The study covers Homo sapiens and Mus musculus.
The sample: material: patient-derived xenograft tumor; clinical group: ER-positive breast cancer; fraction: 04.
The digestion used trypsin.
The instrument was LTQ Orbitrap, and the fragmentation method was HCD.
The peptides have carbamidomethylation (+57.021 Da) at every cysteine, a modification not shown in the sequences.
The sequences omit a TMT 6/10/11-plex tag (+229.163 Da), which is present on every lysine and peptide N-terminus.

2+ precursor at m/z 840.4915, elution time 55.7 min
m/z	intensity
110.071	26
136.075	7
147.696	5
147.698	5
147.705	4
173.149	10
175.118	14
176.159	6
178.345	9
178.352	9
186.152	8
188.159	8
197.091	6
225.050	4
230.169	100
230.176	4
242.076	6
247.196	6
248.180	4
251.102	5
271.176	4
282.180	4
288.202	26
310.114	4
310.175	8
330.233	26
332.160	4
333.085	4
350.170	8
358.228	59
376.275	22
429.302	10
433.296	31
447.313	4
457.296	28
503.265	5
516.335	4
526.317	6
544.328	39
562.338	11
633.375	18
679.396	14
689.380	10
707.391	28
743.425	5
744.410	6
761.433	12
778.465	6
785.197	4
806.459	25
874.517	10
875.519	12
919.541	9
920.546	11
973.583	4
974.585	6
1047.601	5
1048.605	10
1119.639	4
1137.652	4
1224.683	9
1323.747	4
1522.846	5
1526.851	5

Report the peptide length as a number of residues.
Peptide length = 11 residues.

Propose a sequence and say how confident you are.
QVSYVIQAEGK
Confidence: secure, 99%

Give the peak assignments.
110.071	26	?
136.075	7	immonium Y
147.696	5	?
147.698	5	?
147.705	4	?
173.149	10	?
175.118	14	?
176.159	6	?
178.345	9	?
178.352	9	?
186.152	8	?
188.159	8	?
197.091	6	?
225.050	4	?
230.169	100	whole tag
230.176	4	?
242.076	6	?
247.196	6	?
248.180	4	?
251.102	5	int SY
271.176	4	?
282.180	4	?
288.202	26	?
310.114	4	?
310.175	8	?
330.233	26	a1
332.160	4	int VSY-H2O
333.085	4	?
350.170	8	int VSY
358.228	59	b1
376.275	22	y1
429.302	10	a2
433.296	31	y2
447.313	4	?
457.296	28	b2
503.265	5	?
516.335	4	a3
526.317	6	b3-H2O
544.328	39	b3
562.338	11	y3
633.375	18	y4
679.396	14	a4
689.380	10	b4-H2O
707.391	28	b4
743.425	5	y5-H2O
744.410	6	y5-NH3
761.433	12	y5
778.465	6	a5
785.197	4	?
806.459	25	b5
874.517	10	y6
875.519	12	?
919.541	9	b6
920.546	11	?
973.583	4	y7
974.585	6	?
1047.601	5	b7
1048.605	10	?
1119.639	4	?
1137.652	4	?
1224.683	9	?
1323.747	4	?
1522.846	5	?
1526.851	5	?

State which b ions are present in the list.
b1, b2, b3, b4, b5, b6 and b7.

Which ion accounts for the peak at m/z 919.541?
That's b6 at m/z 919.541, in other words the first 6 residues (QVSYVI), charge 1+.

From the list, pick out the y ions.
y1, y2, y3, y4, y5, y6 and y7.

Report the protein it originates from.
Disintegrin and metalloproteinase domain-containing protein 9 (ADAM9, Q13443, Homo sapiens), residues 65 to 75.